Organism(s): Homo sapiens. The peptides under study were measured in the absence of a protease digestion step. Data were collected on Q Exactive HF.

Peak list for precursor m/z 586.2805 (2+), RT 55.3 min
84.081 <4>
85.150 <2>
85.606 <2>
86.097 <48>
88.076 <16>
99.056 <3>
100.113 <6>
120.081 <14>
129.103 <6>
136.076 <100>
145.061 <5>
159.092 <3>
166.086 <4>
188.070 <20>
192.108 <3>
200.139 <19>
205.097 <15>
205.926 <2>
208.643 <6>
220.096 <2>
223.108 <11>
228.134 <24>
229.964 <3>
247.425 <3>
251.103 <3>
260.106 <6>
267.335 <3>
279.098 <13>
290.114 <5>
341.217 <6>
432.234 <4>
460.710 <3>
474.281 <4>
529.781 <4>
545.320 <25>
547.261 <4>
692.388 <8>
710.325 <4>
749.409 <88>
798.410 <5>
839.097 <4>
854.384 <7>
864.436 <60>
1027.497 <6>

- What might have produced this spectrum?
  1. GSYDGFARIW, 99%

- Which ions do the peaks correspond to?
  y1 at 205.097 | y3 at 474.281 | y4 at 545.320 | y5 at 692.388 | y6 at 749.409 | y7 at 864.436 | y8 at 1027.497 | b2 at 145.061 | b8 at 854.384 | b3-H2O at 290.114 | internal SY-CO at 223.108 | internal SY at 251.103 | internal YD at 279.098 | internal GFAR at 432.234 | immonium L/I at 86.097 | immonium F at 120.081 | immonium Y at 136.076 | immonium W at 159.092